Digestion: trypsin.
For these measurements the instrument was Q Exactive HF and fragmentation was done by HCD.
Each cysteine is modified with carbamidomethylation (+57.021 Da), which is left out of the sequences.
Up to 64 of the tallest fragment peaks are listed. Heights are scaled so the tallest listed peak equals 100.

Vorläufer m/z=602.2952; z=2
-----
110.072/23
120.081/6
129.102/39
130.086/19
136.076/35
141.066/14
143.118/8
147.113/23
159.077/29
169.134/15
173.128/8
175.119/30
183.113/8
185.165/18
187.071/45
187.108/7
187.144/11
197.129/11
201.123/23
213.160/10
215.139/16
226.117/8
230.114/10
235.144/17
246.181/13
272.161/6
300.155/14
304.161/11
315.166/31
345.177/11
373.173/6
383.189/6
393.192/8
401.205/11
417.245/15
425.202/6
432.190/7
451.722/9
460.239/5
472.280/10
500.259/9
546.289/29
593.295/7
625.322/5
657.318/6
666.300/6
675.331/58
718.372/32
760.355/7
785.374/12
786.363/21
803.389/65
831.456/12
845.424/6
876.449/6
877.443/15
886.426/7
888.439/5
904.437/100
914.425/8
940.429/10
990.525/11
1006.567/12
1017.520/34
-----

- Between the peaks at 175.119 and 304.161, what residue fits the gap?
  A residue mass of 129.043, that of glutamate (E), matches the observed gap of 129.042.

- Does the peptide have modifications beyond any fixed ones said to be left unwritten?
  Negative.

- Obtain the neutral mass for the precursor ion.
  The m/z less the proton mass (1.00728), all multiplied by 2, is 1202.576 Da.

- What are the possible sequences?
  GELTQEELER (secure)

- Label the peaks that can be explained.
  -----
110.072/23 none
120.081/6 none
129.102/39 none
130.086/19 none
136.076/35 none
141.066/14 none
143.118/8 none
147.113/23 none
159.077/29 a2
169.134/15 none
173.128/8 none
175.119/30 y1
183.113/8 none
185.165/18 none
187.071/45 b2
187.108/7 none
187.144/11 internal LT-CO
197.129/11 internal LT-H2O
201.123/23 none
213.160/10 none
215.139/16 internal LT
226.117/8 none
230.114/10 internal TQ
235.144/17 none
246.181/13 none
272.161/6 a3
300.155/14 b3
304.161/11 y2
315.166/31 none
345.177/11 none
373.173/6 none
383.189/6 b4-H2O
393.192/8 y6-H2O++
401.205/11 b4
417.245/15 y3
425.202/6 none
432.190/7 none
451.722/9 none
460.239/5 none
472.280/10 none
500.259/9 y8-H2O++
546.289/29 y4
593.295/7 precursor-H2O++
625.322/5 none
657.318/6 y5-H2O
666.300/6 none
675.331/58 y5
718.372/32 none
760.355/7 none
785.374/12 y6-H2O
786.363/21 y6-NH3
803.389/65 y6
831.456/12 none
845.424/6 none
876.449/6 none
877.443/15 none
886.426/7 y7-H2O
888.439/5 none
904.437/100 y7
914.425/8 none
940.429/10 none
990.525/11 none
1006.567/12 none
1017.520/34 y8
-----

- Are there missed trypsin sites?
  Zero missed sites.

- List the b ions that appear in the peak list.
  b2, b3 and b4.

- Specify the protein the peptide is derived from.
  Small ribosomal subunit protein uS13A (RPS18A, P0CX55), residues 59 to 68.

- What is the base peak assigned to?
  Peak m/z 904.437 -> y7: the last 7 residues (TQEELER), charge 1+.